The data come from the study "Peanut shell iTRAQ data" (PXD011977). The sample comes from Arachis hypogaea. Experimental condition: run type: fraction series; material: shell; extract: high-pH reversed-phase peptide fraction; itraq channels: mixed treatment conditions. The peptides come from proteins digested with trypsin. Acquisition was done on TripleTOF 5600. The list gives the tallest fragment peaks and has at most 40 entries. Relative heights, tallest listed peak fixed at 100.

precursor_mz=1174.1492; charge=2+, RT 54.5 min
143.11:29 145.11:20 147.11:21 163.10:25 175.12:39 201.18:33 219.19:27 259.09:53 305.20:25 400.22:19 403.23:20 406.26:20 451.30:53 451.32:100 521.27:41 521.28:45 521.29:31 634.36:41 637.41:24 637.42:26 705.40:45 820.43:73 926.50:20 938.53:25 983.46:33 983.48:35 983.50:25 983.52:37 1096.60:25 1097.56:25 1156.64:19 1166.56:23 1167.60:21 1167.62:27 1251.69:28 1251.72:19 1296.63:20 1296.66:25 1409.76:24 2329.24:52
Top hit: (itraq8)-TDLADYIAELSDVSVK(itraq8)
Probability: 99%
Alternatives: none
Modified residues: an iTRAQ 8-plex tag on the N-terminus and an iTRAQ 8-plex tag on K16
Molecular formula: C90[13C]14H171N23[15N]2O35
Error: +2.5 ppm
Share of listed intensity explained: 40%
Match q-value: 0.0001
Precursor neutral mass: 2346.284 Da
Order not shown by the fragments: S11-V13, S14-V15
Ions assigned: 451.32 y1, 637.42 y3, 938.53 y6, 1251.72 y9, 406.26 b1, 521.28 b2, 634.36 b3, 705.40 b4, 820.43 b5, 983.50 b6, 1096.60 b7, 1167.62 b8, 1296.66 b9, 1409.76 b10